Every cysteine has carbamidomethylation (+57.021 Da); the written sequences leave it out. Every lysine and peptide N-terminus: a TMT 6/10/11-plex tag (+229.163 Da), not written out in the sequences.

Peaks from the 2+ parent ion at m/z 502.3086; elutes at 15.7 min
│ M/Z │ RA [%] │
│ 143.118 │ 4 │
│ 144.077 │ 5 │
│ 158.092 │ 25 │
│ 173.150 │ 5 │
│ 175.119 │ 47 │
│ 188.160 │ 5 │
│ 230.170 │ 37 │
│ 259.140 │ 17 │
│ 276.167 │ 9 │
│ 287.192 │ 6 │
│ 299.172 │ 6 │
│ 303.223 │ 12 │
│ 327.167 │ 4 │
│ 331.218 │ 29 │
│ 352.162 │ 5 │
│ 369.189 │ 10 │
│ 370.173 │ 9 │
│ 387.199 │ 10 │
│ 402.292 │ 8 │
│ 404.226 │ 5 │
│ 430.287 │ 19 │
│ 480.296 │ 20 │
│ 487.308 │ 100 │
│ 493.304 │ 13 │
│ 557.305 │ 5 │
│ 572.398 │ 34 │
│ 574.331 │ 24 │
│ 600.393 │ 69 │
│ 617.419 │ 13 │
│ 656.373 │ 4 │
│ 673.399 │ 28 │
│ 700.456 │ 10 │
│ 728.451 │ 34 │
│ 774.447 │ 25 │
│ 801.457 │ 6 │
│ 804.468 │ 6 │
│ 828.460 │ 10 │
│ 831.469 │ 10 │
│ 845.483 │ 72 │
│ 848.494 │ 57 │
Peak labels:
y1	175.119
y2	276.167
y3	404.226
y5	574.331
y6	673.399
b1	331.218
b2	430.287
b3	487.308
b4	600.393
b5	728.451
y1-17	158.092
y2-17	259.140
y3-17	387.199
y5-17	557.305
y6-17	656.373
a1	303.223
a2	402.292
a4	572.398
a5	700.456
p-18^2	493.304
GLQ internal	299.172
whole tag	230.170
Sequence: TVGLQTR
Certainty: high
Molecular formula: C40[13C]4H79N12[15N]O13; Monoisotopic mass: 1002.6025 Da; Matched intensity: 67%; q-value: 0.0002; Taxon: Rattus norvegicus; Residues whose order the peaks leave open: none

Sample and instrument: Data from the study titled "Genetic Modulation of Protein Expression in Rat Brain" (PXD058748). Source organism: Rattus norvegicus. Digestion: trypsin. How were the spectra acquired? On Orbitrap Fusion, using HCD.